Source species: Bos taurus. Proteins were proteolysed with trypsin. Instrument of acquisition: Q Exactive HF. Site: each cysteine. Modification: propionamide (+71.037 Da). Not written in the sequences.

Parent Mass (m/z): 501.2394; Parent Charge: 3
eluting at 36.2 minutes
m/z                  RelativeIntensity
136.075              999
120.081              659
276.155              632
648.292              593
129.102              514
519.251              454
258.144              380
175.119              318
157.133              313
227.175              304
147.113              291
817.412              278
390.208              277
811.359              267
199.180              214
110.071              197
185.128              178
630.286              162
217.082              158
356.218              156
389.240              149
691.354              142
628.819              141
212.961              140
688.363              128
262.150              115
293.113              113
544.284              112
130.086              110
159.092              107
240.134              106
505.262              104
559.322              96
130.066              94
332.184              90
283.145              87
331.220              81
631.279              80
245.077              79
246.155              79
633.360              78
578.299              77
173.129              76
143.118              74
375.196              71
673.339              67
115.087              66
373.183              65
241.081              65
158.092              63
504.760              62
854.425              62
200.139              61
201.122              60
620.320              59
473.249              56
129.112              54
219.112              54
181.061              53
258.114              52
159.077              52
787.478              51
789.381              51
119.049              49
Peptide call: AKWSAFYEEQSR (confidence 99%)
Molecular formula: C68H96N18O21
Mass error: -2.2 ppm
Matched intensity: 44%
Cleavages seen: 9 of 11
Residues whose order the peaks leave open: A1-K2, W3-S4
Interpreted peaks: 120.08 (immonium F) | 129.11 (immonium R) | 136.08 (immonium Y) | 158.09 (y1-NH3) | 159.08 (int SA) | 159.09 (immonium W) | 175.12 (y1) | 200.14 (b2) | 219.11 (int AF) | 262.15 (y2) | 293.11 (int YE) | 373.18 (y3-NH3) | 390.21 (y3) | 473.25 (b4) | 519.25 (y4) | 544.28 (b5) | 630.29 (y5-H2O) | 648.29 (y5) | 673.34 (b6-H2O) | 691.35 (b6) | 811.36 (y6) | 854.43 (b7)